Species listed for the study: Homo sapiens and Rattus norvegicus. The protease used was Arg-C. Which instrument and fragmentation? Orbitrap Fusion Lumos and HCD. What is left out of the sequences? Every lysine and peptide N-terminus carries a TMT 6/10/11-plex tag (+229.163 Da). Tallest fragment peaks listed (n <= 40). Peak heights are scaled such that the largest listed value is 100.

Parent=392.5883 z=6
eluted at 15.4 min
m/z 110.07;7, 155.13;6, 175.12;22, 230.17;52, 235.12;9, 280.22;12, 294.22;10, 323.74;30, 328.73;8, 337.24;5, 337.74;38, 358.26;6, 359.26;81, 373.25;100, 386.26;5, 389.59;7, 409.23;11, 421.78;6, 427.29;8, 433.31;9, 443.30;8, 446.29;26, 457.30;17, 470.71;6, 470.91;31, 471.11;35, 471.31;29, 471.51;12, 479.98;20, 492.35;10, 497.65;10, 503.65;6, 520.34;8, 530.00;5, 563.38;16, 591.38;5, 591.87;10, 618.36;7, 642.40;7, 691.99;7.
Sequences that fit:
  KSAPATGGVKKPHR	99%
Modified residues: only the fixed ones | Elemental formula: C94[13C]16H188N26[15N]4O25 | Monoisotopic mass: 2349.4780 Da | Precursor mass error: +3.5 ppm | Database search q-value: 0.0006 | Neutral mass: 2349.486 Da | Stretches of unproven order: G8-K11, P12-H13
Interpreted peaks: 175.12 is y1 | 409.23 is y3 | 427.29 is y7^3 | 446.29 is y8^3 | 479.98 is y9^3 | 503.65 is y10^3 | 294.22 is b1^2 | 337.74 is b2^2 | 373.25 is b3^2 | 421.78 is b4^2 | 457.30 is b5^2 | 328.73 is b2-H2O^2 | 389.59 is precursor-H2O^6 | 470.91 is precursor^5 | 235.12 is internal-PH | 110.07 is Imm-H | 230.17 is whole tag | 471.11 is precursor^5 M+1 | 471.31 is precursor^5 M+2 | 471.51 is precursor^5 M+3